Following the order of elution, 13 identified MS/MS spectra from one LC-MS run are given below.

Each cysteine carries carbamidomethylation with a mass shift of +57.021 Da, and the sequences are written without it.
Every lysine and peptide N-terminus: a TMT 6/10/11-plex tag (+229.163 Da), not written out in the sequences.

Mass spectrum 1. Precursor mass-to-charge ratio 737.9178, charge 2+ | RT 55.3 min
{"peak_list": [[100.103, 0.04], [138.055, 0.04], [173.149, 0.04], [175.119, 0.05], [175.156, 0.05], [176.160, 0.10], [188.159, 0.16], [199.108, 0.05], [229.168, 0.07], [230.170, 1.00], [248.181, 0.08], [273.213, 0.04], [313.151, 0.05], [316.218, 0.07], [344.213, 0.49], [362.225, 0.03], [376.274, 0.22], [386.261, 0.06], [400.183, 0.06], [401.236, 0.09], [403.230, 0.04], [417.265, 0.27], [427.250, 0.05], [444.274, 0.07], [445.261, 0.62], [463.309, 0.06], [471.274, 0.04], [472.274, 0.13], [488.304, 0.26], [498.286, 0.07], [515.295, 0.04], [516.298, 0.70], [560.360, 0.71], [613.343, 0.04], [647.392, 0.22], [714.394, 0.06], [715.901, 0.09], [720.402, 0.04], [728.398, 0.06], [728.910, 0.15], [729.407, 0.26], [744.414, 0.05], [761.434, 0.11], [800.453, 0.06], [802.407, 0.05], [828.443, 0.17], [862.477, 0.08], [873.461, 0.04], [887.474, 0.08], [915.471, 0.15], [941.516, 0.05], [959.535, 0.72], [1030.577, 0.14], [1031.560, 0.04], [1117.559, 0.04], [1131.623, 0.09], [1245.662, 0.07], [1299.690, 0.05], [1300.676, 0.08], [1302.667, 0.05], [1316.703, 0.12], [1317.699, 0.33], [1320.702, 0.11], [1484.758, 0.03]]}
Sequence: NTAPTNSPSK
Probability: 0.99
Bond coverage: 9 of 9
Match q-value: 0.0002
What each peak is: 230.170 whole tag | 959.535 y7 | 560.360 y3 | 516.298 b3 | 445.261 b2 | 344.213 b1 | 417.265 a2 | 729.407 p-17^2 | 488.304 a3 | 647.392 y4 | 376.274 y1 | 828.443 b6 | 728.910 p-18^2 | 915.471 b7 | 1030.577 y8 | 761.434 y5 | 1131.623 y9 | 862.477 y6 | 887.474 a7 | 498.286 b3-18 | 316.218 a1 | 463.309 y2 | 714.394 b5 | 400.183 int PTNS | 199.108 int PT | 744.414 y5-17 | 941.516 y7-18 | 313.151 int PTN | 427.250 b2-18 | 471.274 y7-18^2 | 613.343 b4

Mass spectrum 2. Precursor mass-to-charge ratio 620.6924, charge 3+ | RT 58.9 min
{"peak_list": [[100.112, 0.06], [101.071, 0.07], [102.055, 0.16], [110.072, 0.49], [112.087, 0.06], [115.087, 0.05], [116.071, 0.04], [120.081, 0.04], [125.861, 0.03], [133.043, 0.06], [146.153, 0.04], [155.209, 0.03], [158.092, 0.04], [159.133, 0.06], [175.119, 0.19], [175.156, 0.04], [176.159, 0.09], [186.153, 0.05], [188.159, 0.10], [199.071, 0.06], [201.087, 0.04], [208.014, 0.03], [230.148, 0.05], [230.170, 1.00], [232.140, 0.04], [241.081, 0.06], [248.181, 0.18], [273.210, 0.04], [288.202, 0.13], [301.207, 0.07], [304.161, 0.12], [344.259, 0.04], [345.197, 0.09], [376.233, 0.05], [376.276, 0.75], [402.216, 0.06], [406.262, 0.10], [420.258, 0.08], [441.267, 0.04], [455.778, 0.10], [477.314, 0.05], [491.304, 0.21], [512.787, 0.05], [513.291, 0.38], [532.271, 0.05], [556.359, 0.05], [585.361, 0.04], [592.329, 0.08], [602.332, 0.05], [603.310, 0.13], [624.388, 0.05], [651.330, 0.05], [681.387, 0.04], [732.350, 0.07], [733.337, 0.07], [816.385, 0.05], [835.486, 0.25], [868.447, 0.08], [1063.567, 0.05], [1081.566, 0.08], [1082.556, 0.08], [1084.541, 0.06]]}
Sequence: DKHADPNFTK
Probability: 0.99
Bond coverage: 7 of 9
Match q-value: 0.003
What each peak is: 230.170 whole tag | 376.276 y1 | 110.072 Imm-H | 513.291 b5^2 | 835.486 y5 | 455.778 b4^2 | 345.197 b1 | 420.258 b3^2 | 624.388 y3 | 477.314 y2 | 681.387 int KHAD | 120.081 Imm-F

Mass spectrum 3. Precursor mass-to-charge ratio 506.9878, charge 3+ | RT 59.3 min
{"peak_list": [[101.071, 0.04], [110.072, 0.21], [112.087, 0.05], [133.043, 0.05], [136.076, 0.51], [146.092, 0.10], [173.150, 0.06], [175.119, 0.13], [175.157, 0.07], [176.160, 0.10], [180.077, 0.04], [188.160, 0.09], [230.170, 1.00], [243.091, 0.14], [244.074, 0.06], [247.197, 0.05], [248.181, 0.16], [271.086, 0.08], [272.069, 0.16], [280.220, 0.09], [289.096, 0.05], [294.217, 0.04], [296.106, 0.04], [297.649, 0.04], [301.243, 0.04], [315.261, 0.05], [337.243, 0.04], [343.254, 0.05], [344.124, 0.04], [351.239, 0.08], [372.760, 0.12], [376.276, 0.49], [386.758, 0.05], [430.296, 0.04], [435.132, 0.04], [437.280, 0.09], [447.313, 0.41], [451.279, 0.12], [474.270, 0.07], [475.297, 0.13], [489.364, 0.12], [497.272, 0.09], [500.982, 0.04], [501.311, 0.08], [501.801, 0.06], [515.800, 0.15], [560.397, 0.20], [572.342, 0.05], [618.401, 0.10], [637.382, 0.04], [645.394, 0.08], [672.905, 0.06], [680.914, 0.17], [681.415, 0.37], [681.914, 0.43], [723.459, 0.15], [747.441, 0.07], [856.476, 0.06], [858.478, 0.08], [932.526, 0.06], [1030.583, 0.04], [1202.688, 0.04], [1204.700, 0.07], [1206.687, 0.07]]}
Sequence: KNAEELK
Probability: 0.99
Bond coverage: 6 of 6
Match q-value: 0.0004
What each peak is: 230.170 whole tag | 376.276 y1 | 515.800 b5^2 | 451.279 b4^2 | 489.364 y2 | 618.401 y3 | 501.311 p-17^3 | 351.239 b2^2 | 747.441 y4 | 932.526 y6 | 572.342 b6^2 | 386.758 b3^2 | 500.982 p-18^3 | 294.217 b1^2

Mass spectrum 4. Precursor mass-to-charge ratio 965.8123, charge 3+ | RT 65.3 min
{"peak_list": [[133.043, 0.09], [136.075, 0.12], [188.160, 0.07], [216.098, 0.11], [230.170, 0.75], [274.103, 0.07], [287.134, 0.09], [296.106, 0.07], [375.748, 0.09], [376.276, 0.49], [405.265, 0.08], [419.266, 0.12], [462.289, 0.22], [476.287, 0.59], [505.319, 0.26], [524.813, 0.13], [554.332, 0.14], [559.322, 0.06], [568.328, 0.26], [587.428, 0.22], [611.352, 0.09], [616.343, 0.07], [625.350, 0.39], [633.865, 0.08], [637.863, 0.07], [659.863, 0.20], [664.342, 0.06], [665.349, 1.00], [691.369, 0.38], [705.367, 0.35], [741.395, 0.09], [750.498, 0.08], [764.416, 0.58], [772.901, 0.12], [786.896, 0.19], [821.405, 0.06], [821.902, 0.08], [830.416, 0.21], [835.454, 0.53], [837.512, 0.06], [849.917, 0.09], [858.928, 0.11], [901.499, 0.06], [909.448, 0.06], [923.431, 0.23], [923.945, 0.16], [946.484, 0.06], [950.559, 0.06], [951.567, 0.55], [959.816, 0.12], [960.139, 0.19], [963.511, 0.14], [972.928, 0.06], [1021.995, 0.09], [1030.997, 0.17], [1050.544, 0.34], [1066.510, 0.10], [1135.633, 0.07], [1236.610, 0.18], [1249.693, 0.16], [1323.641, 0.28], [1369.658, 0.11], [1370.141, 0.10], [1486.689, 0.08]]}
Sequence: KYSNPSNCYSGESQAVCEK
Probability: 0.99
Bond coverage: 18 of 18
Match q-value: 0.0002
What each peak is: 665.349 y3 | 230.170 whole tag | 476.287 b4^2 | 764.416 y4 | 951.567 b4 | 835.454 y5 | 376.276 y1 | 625.350 b7^2 | 705.367 b8^2 | 1050.544 y7 | 1323.641 y10 | 568.328 b6^2 | 505.319 y2 | 587.428 b1 | 830.416 b10^2 | 786.896 b9^2 | 960.139 p-17^3 | 1236.610 y9 | 1030.997 b14^2 | 1249.693 b7 | 963.511 y6 | 524.813 b5^2 | 136.075 Imm-Y | 419.266 b3^2 | 959.816 p-18^3 | 858.928 b11^2 | 216.098 int SQ | 1066.510 b15^2 | 287.134 int SQA | 133.043 Imm-C(cam) | 849.917 b11-18^2 | 375.748 b2^2 | 1021.995 b14-18^2 | 750.498 b2 | 821.902 b10-17^2 | 274.103 int SGE | 616.343 b7-18^2 | 821.405 b10-18^2 | 559.322 b6-18^2 | 946.484 y6-17 | 972.928 y15^2

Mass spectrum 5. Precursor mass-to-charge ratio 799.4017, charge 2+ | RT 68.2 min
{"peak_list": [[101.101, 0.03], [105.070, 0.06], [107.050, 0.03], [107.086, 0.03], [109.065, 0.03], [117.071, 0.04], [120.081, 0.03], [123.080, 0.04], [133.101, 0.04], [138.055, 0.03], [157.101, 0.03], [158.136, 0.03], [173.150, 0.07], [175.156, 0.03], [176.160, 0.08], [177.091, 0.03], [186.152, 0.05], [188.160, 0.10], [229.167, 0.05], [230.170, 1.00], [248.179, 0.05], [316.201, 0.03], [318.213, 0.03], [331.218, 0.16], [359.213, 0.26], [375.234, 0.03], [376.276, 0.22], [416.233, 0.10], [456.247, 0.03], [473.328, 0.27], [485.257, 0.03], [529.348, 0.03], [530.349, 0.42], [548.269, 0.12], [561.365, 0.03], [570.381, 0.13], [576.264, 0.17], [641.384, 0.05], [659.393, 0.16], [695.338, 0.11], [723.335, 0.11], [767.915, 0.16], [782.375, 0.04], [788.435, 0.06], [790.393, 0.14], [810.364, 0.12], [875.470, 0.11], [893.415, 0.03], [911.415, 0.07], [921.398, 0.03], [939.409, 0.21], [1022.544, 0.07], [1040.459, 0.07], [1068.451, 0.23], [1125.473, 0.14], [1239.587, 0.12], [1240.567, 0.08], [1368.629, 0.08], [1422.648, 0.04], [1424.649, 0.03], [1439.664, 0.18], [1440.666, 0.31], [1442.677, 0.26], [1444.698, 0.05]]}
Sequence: EGCFSEEGPK
Probability: 0.99
Bond coverage: 9 of 9
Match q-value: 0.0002
What each peak is: 230.170 whole tag | 530.349 y3 | 473.328 y2 | 359.213 b1 | 1068.451 b7 | 376.276 y1 | 939.409 b6 | 576.264 b3 | 331.218 a1 | 659.393 y4 | 790.393 p-18^2 | 1125.473 b8 | 1239.587 y9 | 548.269 a3 | 810.364 b5 | 695.338 a4 | 723.335 b4 | 875.470 y6 | 416.233 b2 | 911.415 a6 | 1022.544 y7 | 1040.459 a7 | 788.435 y5 | 641.384 y4-18 | 782.375 a5 | 120.081 Imm-F | 921.398 b6-18

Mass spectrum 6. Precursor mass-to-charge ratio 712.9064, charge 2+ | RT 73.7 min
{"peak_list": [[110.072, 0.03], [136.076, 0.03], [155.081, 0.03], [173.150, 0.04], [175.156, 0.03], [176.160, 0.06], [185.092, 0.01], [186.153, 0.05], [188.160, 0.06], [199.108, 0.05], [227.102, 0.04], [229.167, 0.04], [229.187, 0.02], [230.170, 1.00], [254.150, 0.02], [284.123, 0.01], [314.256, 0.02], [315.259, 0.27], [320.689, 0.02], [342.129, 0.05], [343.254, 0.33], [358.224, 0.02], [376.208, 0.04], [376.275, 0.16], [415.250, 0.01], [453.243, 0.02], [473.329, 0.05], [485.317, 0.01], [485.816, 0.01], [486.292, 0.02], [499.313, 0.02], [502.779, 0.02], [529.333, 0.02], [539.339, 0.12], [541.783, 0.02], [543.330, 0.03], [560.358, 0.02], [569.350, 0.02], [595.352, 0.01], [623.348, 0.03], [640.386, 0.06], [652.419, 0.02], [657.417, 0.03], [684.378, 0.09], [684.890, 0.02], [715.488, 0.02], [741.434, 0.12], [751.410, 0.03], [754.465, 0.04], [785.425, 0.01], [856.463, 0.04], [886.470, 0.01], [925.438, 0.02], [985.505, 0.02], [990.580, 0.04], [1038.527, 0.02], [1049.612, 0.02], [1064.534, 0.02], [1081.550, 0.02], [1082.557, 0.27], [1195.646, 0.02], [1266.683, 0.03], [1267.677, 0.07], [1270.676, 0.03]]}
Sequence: LPEDTTYK
Probability: 0.99
Bond coverage: 7 of 7
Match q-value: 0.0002
What each peak is: 230.170 whole tag | 343.254 b1 | 315.259 a1 | 1082.557 y7 | 376.275 y1 | 539.339 y2 | 741.434 y4 | 684.378 b4 | 640.386 y3 | 342.129 int PED | 199.108 int PE-28 | 856.463 y5 | 227.102 int PE | 136.076 Imm-Y | 985.505 y6 | 541.783 y7^2 | 569.350 b3 | 886.470 b6 | 785.425 b5

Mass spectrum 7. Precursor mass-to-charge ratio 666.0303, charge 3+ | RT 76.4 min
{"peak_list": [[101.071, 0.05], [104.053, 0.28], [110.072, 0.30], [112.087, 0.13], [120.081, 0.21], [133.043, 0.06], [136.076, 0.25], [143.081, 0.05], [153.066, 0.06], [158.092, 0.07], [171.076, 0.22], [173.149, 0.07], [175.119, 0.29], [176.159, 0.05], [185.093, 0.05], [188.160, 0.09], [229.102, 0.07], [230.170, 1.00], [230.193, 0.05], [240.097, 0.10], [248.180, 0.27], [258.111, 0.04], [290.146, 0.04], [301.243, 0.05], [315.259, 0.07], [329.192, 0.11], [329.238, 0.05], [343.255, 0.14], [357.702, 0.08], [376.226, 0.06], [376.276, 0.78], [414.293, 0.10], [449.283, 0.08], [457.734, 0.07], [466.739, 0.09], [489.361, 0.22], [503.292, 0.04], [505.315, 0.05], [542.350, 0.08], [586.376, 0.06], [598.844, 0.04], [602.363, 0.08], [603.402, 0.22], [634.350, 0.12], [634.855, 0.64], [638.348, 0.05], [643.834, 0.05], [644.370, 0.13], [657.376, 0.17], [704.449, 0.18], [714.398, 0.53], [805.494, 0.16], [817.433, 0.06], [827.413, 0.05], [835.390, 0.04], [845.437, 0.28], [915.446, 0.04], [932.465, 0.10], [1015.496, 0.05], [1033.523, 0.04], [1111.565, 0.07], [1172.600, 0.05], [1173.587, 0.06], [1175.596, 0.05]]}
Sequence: IAQDGMSTSATTNLK
Probability: 0.99
Bond coverage: 13 of 14
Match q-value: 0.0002
What each peak is: 230.170 whole tag | 376.276 y1 | 714.398 b5 | 104.053 Imm-M | 845.437 b6 | 489.361 y2 | 603.402 y3 | 704.449 y4 | 657.376 b4 | 805.494 y5 | 343.255 b1 | 932.465 b7 | 414.293 b2 | 542.350 b3 | 315.259 a1 | 586.376 y3-17 | 1173.587 b10-18 | 101.071 Imm-Q | 827.413 y14^2 | 915.446 b7-17 | 1033.523 b8

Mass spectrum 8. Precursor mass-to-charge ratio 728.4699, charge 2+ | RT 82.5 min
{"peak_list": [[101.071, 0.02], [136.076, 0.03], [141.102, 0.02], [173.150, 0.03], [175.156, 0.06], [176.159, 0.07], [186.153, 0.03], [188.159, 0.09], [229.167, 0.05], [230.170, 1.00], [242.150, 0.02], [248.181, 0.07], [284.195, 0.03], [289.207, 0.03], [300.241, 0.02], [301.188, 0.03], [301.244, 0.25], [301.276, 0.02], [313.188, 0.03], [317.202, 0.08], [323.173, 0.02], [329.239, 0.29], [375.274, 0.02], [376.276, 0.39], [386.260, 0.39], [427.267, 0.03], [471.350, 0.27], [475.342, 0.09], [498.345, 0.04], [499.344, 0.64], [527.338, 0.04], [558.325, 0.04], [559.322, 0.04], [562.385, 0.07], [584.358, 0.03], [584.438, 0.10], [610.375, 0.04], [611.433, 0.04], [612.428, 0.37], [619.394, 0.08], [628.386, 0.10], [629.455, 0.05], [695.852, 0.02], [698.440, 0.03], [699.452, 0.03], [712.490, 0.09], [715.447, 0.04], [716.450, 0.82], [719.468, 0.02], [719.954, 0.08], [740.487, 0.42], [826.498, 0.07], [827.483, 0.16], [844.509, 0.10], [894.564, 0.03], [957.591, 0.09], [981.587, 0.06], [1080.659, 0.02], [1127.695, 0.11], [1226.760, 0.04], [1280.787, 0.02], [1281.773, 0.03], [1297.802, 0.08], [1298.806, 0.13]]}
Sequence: VGLIQPGSVK
Probability: 0.99
Bond coverage: 9 of 9
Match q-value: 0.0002
What each peak is: 230.170 whole tag | 716.450 y5 | 499.344 b3 | 740.487 b5 | 376.276 y1 | 386.260 b2 | 612.428 b4 | 329.239 b1 | 471.350 a3 | 301.244 a1 | 827.483 y6-17 | 1127.695 y9 | 844.509 y6 | 712.490 a5 | 475.342 y2 | 957.591 y7 | 719.954 p-17^2 | 619.394 y4 | 826.498 y6-18 | 981.587 b8 | 284.195 int GLI | 698.440 y5-18 | 894.564 b7 | 101.071 Imm-Q | 1080.659 b9 | 242.150 int IQ | 719.468 p-18^2

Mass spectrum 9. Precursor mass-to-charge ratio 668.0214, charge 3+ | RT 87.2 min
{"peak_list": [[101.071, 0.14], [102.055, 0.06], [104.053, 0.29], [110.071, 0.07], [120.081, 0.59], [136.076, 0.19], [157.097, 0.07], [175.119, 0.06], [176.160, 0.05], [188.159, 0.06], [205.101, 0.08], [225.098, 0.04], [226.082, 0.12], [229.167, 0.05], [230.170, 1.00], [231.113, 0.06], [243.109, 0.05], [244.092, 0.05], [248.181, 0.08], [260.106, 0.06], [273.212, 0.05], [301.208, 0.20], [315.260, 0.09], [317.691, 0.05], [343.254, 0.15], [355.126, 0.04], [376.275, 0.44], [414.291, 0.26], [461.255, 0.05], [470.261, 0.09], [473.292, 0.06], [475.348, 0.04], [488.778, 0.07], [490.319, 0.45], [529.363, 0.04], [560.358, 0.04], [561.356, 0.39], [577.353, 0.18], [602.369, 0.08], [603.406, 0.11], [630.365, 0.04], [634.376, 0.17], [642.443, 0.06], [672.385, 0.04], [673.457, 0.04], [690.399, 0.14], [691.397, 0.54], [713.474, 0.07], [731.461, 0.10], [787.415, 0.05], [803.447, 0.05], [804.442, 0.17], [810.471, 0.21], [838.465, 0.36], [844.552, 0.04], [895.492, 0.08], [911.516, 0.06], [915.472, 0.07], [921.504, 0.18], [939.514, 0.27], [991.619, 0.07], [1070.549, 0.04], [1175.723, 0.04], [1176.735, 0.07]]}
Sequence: ALYGGFTMQNEANK
Probability: 0.99
Bond coverage: 13 of 13
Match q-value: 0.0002
What each peak is: 230.170 whole tag | 120.081 Imm-F | 691.397 b5 | 490.319 y2 | 376.275 y1 | 561.356 y3 | 838.465 b6 | 104.053 Imm-M | 939.514 b7 | 414.291 b2 | 810.471 a6 | 301.208 b1 | 136.076 Imm-Y | 577.353 b3 | 921.504 b7-18 | 634.376 b4 | 804.442 y5 | 690.399 y4 | 101.071 Imm-Q | 226.082 int NE-18 | 915.472 y6-17 | 473.292 y2-17 | 102.055 Imm-E | 260.106 int MQ | 911.516 a7 | 273.212 a1 | 787.415 y5-17 | 243.109 int QN | 244.092 int NE | 672.385 y4-18 | 1070.549 b8

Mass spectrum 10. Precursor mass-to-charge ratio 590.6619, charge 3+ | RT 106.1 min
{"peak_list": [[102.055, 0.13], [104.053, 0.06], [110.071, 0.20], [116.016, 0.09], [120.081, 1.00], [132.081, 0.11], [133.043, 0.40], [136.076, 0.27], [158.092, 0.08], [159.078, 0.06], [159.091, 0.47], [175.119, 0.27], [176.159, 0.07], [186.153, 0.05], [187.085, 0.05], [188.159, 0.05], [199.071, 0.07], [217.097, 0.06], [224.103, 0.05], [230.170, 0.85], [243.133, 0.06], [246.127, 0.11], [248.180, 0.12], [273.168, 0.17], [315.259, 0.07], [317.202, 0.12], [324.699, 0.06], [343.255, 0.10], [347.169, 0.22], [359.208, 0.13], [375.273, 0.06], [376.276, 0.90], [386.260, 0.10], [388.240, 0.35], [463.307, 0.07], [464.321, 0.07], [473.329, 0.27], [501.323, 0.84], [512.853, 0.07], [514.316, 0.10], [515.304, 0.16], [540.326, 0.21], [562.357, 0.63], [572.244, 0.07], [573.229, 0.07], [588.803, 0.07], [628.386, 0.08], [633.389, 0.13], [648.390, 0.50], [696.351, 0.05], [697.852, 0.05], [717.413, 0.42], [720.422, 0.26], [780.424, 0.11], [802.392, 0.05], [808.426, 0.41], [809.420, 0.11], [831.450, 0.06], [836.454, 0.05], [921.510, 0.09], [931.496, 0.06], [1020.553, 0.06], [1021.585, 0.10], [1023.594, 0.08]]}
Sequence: SALFCLESAWK
Probability: 0.99
Bond coverage: 10 of 10
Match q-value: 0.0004
What each peak is: 120.081 Imm-F | 376.276 y1 | 230.170 whole tag | 501.323 b3 | 562.357 y2 | 648.390 b4 | 159.091 Imm-W | 808.426 b5 | 133.043 Imm-C(cam) | 388.240 b2 | 473.329 a3 | 720.422 y4 | 273.168 y2-17^2 | 102.055 Imm-E | 633.389 y3 | 317.202 b1 | 780.424 a5 | 921.510 b6 | 831.450 y5-18 | 243.133 int LE

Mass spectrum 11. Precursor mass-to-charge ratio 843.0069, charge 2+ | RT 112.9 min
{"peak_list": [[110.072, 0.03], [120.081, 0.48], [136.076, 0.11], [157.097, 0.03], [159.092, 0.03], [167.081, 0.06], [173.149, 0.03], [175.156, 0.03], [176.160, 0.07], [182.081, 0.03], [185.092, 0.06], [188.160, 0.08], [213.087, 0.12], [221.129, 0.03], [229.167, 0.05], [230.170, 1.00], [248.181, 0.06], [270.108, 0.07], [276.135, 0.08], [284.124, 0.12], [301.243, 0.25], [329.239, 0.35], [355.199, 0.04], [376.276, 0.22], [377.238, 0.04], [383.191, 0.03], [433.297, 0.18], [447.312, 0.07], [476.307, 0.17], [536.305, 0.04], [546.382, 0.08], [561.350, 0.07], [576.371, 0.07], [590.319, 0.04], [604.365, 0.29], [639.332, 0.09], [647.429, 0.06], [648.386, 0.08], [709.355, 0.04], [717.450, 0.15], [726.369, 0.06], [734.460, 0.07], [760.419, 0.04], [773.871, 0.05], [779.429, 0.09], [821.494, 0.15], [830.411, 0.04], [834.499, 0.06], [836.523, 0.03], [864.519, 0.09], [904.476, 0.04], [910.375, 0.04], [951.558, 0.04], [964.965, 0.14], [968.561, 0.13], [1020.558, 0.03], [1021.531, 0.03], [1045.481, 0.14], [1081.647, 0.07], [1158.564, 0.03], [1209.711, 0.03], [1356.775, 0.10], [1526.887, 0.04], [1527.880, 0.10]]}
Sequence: VFQLFSSTLGK
Probability: 0.99
Bond coverage: 10 of 10
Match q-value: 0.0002
What each peak is: 230.170 whole tag | 120.081 Imm-F | 329.239 b1 | 604.365 b3 | 301.243 a1 | 376.276 y1 | 433.297 y2 | 476.307 b2 | 821.494 y6 | 717.450 b4 | 968.561 y7 | 1356.775 y10 | 864.519 b5 | 276.135 int FQ | 546.382 y3 | 1081.647 y8 | 734.460 y5 | 576.371 a3 | 647.429 y4 | 834.499 p-17^2 | 951.558 b6 | 1209.711 y9 | 836.523 a5

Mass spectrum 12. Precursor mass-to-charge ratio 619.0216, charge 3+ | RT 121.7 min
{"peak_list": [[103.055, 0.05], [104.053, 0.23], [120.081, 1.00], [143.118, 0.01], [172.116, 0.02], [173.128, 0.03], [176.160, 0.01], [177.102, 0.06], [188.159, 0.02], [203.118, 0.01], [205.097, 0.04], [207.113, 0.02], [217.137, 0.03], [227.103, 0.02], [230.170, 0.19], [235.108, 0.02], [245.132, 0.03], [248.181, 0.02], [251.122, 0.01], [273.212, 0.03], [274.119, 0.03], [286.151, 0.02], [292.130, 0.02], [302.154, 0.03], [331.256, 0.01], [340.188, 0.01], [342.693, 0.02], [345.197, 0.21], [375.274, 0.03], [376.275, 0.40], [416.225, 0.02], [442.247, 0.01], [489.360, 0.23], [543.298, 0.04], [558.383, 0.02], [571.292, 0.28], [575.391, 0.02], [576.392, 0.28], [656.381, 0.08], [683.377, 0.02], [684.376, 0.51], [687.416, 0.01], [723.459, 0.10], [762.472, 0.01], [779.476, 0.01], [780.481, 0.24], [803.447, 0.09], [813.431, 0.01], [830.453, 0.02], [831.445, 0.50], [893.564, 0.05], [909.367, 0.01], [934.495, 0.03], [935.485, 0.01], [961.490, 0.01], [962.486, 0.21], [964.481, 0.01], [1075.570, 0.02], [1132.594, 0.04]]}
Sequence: DPELFMLGFSLK
Probability: 0.99
Bond coverage: 11 of 11
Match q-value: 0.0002
What each peak is: 120.081 Imm-F | 684.376 b4 | 831.445 b5 | 376.275 y1 | 571.292 b3 | 576.392 y3 | 780.481 y5 | 104.053 Imm-M | 489.360 y2 | 962.486 b6 | 345.197 b1 | 230.170 whole tag | 723.459 y4 | 803.447 a5 | 656.381 a4 | 177.102 int GF-28 | 893.564 y6 | 543.298 a3 | 1132.594 b8 | 205.097 int GF | 217.137 int ML-28 | 274.119 int GFS-18 | 934.495 a6 | 245.132 int ML | 302.154 int MLG | 207.113 int FS-28 | 558.383 y3-18 | 1075.570 b7 | 227.103 int PE | 292.130 int GFS | 235.108 int FS | 340.188 int PEL | 442.247 b2 | 762.472 y5-18 | 813.431 b5-18

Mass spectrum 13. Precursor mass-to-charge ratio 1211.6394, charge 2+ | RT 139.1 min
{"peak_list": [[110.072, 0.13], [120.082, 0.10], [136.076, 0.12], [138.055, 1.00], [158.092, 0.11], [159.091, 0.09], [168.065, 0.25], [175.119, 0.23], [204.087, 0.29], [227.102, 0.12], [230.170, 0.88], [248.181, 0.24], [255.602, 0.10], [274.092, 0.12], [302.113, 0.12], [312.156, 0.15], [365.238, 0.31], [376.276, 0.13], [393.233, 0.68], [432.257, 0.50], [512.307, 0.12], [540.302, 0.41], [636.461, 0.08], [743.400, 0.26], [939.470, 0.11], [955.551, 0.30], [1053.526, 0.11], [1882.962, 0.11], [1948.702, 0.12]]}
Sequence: YFPETWIWDLVPVDLSGR
Probability: 0.90
Bond coverage: 7 of 17
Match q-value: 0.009
What each peak is: 230.170 whole tag | 393.233 b1 | 432.257 y4 | 540.302 b2 | 365.238 a1 | 955.551 y9 | 743.400 y7 | 175.119 y1 | 312.156 int PVD | 512.307 a2 | 302.113 int WD | 136.076 Imm-Y | 227.102 int PE | 1053.526 b6 | 158.092 y1-17 | 1882.962 y16 | 120.082 Imm-F | 159.091 Imm-W

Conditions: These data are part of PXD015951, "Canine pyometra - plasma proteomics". The analysed material came from Canis lupus familiaris. Plasma proteome profiles of dogs with pyometra, a uterine inflammatory disease from secondary bacterial infection, were compared with clinically healthy dogs. Six healthy and six affected bitches were analysed with TMT sixplex labelling, with a pooled internal standard in each set. Sample details: material: blood plasma. Protease for the digest: trypsin. Instrument: Q Exactive Plus.